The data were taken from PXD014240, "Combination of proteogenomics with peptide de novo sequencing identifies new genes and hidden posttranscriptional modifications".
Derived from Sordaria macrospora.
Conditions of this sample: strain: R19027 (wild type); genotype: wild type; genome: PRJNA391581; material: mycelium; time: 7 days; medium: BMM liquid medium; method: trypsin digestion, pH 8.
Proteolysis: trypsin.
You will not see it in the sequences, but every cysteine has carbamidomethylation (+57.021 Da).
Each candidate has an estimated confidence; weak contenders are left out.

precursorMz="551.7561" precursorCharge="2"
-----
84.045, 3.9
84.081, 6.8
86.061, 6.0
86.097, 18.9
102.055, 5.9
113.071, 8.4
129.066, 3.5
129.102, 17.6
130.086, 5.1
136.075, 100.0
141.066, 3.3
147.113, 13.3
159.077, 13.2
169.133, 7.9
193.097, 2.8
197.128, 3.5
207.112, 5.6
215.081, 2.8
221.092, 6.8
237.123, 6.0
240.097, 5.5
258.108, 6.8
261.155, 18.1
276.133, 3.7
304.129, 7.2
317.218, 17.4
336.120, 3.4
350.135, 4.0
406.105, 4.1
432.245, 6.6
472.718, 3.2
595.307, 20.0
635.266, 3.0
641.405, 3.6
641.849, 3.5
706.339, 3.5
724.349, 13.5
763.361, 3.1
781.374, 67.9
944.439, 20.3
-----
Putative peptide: GTYGEYDGLK
Match probability: 0.99
Modifications: none
Bond coverage: 7 of 9
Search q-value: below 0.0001
Protein's organism: Sordaria macrospora
Residues the ladder does not order: G1-T2, G8-L9
Fragment ions: Imm-E-H2O at 84.045, Imm-K-NH3 at 84.081, Imm-L/I at 86.097, Imm-E at 102.055, y1-H2O at 129.102, y1-NH3 at 130.086, Imm-Y at 136.075, b2-H2O at 141.066, y1 at 147.113, b2 at 159.077, int YG-CO at 193.097, int YG at 221.092, b3-H2O at 304.129, y3 at 317.218, int YDG at 336.120, int YGE at 350.135, y4 at 432.245, y8(2+) at 472.718, y5 at 595.307, y6-H2O at 706.339, y6 at 724.349, y7-H2O at 763.361, y7 at 781.374, y8 at 944.439